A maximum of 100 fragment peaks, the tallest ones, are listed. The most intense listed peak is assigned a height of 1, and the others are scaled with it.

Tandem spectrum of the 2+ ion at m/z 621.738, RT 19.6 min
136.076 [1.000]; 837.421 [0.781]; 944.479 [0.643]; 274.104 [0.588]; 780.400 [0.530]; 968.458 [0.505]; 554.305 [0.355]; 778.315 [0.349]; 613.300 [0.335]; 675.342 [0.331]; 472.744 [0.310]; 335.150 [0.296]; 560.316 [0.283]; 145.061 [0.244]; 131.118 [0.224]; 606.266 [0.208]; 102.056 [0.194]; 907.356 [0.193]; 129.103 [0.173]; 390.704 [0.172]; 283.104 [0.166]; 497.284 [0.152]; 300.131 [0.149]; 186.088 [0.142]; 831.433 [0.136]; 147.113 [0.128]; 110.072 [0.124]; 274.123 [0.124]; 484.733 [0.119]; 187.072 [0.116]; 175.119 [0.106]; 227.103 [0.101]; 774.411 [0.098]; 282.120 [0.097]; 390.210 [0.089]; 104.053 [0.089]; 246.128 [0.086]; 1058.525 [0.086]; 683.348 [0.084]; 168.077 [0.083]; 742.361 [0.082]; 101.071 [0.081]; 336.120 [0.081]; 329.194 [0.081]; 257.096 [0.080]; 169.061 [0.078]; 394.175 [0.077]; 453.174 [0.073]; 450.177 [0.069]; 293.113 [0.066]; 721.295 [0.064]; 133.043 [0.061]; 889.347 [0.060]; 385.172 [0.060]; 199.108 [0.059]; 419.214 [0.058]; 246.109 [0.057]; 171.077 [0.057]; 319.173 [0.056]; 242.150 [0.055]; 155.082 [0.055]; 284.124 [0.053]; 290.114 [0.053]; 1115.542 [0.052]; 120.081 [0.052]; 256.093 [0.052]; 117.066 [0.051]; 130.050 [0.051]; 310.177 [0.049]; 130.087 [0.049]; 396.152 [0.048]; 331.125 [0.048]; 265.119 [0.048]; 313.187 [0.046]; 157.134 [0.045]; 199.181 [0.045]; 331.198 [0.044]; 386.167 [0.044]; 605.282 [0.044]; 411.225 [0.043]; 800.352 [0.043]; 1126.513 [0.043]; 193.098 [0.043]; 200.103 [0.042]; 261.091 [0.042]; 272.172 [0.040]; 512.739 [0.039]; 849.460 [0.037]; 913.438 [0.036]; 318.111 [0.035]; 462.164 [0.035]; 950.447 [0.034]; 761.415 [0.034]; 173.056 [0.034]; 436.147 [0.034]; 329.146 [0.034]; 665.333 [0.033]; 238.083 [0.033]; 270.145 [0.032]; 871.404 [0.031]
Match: DGYEGDGVDC[Carbamidomethyl]R (secure)
Elemental formula: C48H71N15O22S
Explained intensity: 23%
Protein: Uncharacterized protein LOC116306668 (LOC116306668, A0A6P8IYL8)
Fragment assignments:
175.119 → y(1)
335.150 → y(2)
450.177 → y(3)
606.266 → y(5)
721.295 → y(6)
778.315 → y(7)
907.356 → y(8)
173.056 → b(2)
336.120 → b(3)
889.347 → y(8)-18
318.111 → b(3)-18
145.061 → a(2)
329.146 → int GDGV
102.056 → imm. E
133.043 → imm. C(cam)
136.076 → imm. Y

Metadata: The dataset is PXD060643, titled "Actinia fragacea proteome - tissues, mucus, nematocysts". Sample: Actinia fragacea. Experimental condition: extract: SDT buffer protein extract, trypsin digest. The peptides come from proteins digested with trypsin. Run on Q Exactive HF, fragmented with HCD.